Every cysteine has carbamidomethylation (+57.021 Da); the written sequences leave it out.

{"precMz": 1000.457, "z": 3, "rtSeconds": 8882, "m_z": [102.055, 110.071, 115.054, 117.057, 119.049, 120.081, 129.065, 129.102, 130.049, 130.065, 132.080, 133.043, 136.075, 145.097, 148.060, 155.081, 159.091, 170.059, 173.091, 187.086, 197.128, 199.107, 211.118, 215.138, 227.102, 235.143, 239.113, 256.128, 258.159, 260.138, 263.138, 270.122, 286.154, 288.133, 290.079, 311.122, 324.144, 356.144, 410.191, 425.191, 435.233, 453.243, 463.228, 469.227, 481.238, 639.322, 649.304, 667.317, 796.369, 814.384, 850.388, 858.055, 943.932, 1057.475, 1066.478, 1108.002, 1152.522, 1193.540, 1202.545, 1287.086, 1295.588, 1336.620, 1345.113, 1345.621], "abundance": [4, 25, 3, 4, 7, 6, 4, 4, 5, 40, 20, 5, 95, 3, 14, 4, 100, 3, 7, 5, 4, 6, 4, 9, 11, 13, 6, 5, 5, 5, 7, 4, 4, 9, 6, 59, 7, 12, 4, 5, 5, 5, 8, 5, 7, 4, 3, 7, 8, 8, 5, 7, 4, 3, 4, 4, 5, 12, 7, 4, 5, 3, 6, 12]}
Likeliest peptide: EITHWFKPEELCEWSSATATWVYE, probability 0.90
Monoisotopic mass: 2998.3484 Da | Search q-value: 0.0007 | Residues whose order the peaks leave open: E1-H4, K7-E13, W14-T20
Assignments:
102.055	a1
110.071	immonium H
120.081	immonium F
130.049	y1-H2O
133.043	immonium C(cam)
136.075	immonium Y
145.097	internal AT-CO
148.060	y1
155.081	internal AT-H2O
159.091	immonium W
173.091	internal AT
199.107	internal PE-CO
211.118	internal TH-CO
215.138	a2
227.102	internal PE
235.143	internal VY-CO
239.113	internal TH
258.159	internal WV-CO
260.138	internal TW-CO
263.138	internal VY
270.122	internal TW-H2O
286.154	internal WV
288.133	internal TW
290.079	internal CE
311.122	y2
324.144	internal HW
356.144	internal PEE
410.191	y3
425.191	internal THW
453.243	a4
463.228	b4-H2O
469.227	internal PEEL
481.238	b4
639.322	a5
667.317	b5
796.369	b6-H2O
814.384	b6
850.388	b13++
1057.475	b17-NH3++
1193.540	b20-H2O++
1202.545	b20++
1295.588	b21++
1345.113	b22++
1345.621	b22++ 13C

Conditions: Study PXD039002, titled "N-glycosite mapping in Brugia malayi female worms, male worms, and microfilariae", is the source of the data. The sample was obtained from Brugia malayi. Recorded for this sample: material: microfilariae; time: microfilariae; treatment: PNGase F deglycosylation in 18O water; extract: total tryptic peptides (no enrichment). Enzyme used for proteolysis: trypsin. Which instrument and fragmentation? Q Exactive and HCD.